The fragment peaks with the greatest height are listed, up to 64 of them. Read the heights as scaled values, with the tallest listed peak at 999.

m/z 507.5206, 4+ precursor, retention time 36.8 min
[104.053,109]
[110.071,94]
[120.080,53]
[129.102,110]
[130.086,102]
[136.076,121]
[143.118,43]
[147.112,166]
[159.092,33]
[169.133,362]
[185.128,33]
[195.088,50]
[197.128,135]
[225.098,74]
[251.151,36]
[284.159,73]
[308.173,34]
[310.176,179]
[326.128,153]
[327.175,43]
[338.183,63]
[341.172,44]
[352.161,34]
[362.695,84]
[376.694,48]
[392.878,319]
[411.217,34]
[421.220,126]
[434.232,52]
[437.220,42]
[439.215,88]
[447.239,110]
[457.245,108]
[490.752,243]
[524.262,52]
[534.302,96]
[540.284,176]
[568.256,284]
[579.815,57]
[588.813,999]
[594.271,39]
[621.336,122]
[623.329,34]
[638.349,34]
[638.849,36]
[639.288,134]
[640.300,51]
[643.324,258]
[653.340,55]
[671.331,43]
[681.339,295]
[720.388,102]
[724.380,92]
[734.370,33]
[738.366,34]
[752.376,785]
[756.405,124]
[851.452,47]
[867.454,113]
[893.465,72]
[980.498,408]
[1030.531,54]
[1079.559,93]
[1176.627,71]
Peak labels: y1+ +K = 147.112, y2+ +Y = 310.176, y3+ +F = 457.245, y4+ +W = 643.324, y5+ +I = 756.405, y6+ +H = 893.465, y6++ = 447.239, y7+ +S = 980.498, y7++ = 490.752, y8+ +V = 1079.559, y8++ = 540.284, y9+ +P = 1176.627, y9++ = 588.813, y9+++ = 392.878, y10++ +V = 638.349, b3+ +MGH = 326.128, b4+ +I = 439.215, b5+ +E = 568.256, b6+ +L = 681.339, b6++ = 341.172, b7+ +A = 752.376, b7++ = 376.694, b8+ +V = 851.452, y1-H2O+ = 129.102, y1-NH3+ = 130.086, y9-H2O++ = 579.815, b7-H2O+ = 734.370, a4+ = 411.217, a6+ = 653.340, a7+ = 724.380, VP-CO internal = 169.133, LA internal = 185.128, GH internal = 195.088, VP internal = 197.128, SH internal = 225.098, HI internal = 251.151, PVS internal = 284.159, GHI internal = 308.173, SHI internal = 338.183, PVSH internal = 421.220, SHIW internal = 524.262, PVSHI internal = 534.302, PVSHIW internal = 720.388, immonium M = 104.053, immonium H = 110.071, immonium F = 120.080, immonium Y = 136.076, immonium W = 159.092, y10++ M+1 = 638.849
Top candidate: MGHIELAVPVSHIWFYK (near certain)
Modifications: none; Molecular formula: C98H143N23O22S; Calculated mass: 2026.0499 Da; Precursor error: +1.7 ppm; Bond coverage: 14 of 16; Precursor neutral mass: 2026.053 Da; Order taken from the database: M1-H3

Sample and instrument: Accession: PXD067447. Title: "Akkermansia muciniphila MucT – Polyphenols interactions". This one is from Akkermansia muciniphila ATCC BAA-835. Sample details: strain: MucT (ATCC BAA-835); material: cells; medium: basal medium; treatment: vehicle control; time: 21 h. Digestion enzyme: trypsin. The instrument in this experiment was Orbitrap Exploris 480; ions were fragmented by HCD.